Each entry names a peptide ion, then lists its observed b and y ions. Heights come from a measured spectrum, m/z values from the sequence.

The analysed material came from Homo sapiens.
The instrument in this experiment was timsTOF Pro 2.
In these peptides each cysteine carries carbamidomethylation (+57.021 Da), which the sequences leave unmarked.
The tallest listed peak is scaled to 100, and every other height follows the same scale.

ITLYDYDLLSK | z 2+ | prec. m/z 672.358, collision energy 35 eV
347.23/80 [y3]
460.31/39 [y4]
575.34/100 [y5]
738.40/51 [y6]
853.43/29 [y7]
884.40/63 [b7]
1016.49/83 [y8]
1129.58/32 [y9]
1230.63/29 [y10]

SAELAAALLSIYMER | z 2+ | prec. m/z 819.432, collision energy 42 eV
288.12/23 [b3]
401.20/20 [b4]
435.20/12 [y3]
472.24/53 [b5]
543.28/56 [b6]
598.27/9 [y4]
614.31/41 [b7]
711.35/38 [y5]
798.38/53 [y6]
911.47/10 [y7]
1024.55/20 [y8]
1095.59/10 [y9]
1166.62/9 [y10]
1203.66/32 [b12]
1237.66/100 [y11]
1350.74/9 [y12]

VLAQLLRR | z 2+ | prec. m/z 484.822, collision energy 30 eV
213.16/11 [b2]
284.20/25 [b3]
331.22/22 [y2]
444.30/19 [y3]
525.34/11 [b5]
557.39/30 [y4]
685.45/38 [y5]
756.48/100 [y6]
794.52/51 [b7]